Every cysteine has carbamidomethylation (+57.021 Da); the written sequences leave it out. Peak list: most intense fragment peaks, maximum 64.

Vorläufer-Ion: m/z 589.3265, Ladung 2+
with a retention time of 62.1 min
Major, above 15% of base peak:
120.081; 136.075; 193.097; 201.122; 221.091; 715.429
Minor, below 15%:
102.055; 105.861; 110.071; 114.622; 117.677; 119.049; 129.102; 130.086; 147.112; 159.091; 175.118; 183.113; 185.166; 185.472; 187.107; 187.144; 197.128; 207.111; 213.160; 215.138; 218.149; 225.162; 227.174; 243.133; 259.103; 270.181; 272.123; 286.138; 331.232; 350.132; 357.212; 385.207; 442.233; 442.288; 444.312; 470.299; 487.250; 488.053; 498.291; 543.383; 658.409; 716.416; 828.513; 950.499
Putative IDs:
  GYELGDVLLAK (confident, 99%)
Modified residues: none; Formula: C54H88N12O17; Mass error: -0.5 ppm; Matched intensity: 79%; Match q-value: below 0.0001; Protein: S-adenosyl-l-methionine hydroxide adenosyltransferase C-terminal domain-containing protein (HMPREF9195_00383, A0AA87TH62); Residues the ladder does not order: G1-Y2
Peak identities:
102.055: E immonium
129.102: y1-H2O
130.086: y1-NH3
136.075: Y immonium
147.112: y1
185.166: int. VL-CO
193.097: a2
201.122: y2-NH3
213.160: int. VL
215.138: int. EL-CO
218.149: y2
221.091: b2
227.174: int. LL
243.133: int. EL
272.123: int. GDV
286.138: int. LGD
331.232: y3
350.132: b3
385.207: int. LGDV
444.312: y4
543.383: y5
658.409: y6
715.429: y7
828.513: y8

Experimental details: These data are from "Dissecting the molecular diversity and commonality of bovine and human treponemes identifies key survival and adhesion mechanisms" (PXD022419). The peptides come from proteins digested with trypsin. Run on Q Exactive.